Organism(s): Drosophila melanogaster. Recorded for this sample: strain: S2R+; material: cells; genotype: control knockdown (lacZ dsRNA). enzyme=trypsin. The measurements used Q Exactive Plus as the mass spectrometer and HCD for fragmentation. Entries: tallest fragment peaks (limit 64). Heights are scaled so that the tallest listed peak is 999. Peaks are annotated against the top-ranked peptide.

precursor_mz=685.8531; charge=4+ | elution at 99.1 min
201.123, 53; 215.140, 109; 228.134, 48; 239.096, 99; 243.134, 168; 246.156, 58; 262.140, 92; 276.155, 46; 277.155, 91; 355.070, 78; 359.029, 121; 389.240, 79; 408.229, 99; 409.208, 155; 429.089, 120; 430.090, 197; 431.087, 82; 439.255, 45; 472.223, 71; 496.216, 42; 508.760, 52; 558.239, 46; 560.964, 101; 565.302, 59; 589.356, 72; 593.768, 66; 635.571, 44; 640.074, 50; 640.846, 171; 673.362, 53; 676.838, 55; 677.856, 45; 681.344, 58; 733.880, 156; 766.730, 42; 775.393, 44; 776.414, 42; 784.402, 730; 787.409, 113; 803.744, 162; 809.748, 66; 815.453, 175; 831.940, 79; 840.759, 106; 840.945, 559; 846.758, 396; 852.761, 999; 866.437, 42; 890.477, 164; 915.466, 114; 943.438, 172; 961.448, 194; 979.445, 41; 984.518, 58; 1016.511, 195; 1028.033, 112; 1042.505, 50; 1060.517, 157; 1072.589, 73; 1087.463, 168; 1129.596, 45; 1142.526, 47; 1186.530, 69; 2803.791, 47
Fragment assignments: 852.761 [y23^3+] | 784.402 [y14^2+] | 840.945 [y15^2+] | 961.448 [b9] | 815.453 [y7] | 943.438 [b9-18] | 640.846 [y11^2+] | 243.134 [internal IE] | 890.477 [y16^2+] | 1060.517 [b10] | 733.880 [y13^2+] | 1028.033 [y19^2+] | 215.140 [internal LT] | 560.964 [y15^3+] | 408.229 [y7^2+] | 831.940 [y15-18^2+] | 389.240 [y3] | 1072.589 [y9] | 589.356 [y5] | 472.223 [b9-18^2+] | 809.748 [y22^3+] | 681.344 [precursor-18^4+] | 984.518 [y18^2+] | 201.123 [internal TV] | 1042.505 [b10-18] | 558.239 [b5] | 276.155 [y2] | 775.393 [y14-18^2+] | 766.730 [y21^3+]
Leading candidate: AIEEDKSSTVLTADHAKEPETVLEK
Probability correct: 99%
Next best: none in contention
Theoretical neutral mass: 2739.3814 Da
Bond coverage: 16 of 24
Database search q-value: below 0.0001
Measured neutral mass: 2739.383 Da
Stretches of unproven order: A1-I2, S8-T9, A13-D14, H15-A16, K17-E18, P19-E20, T21-V22, E24-K25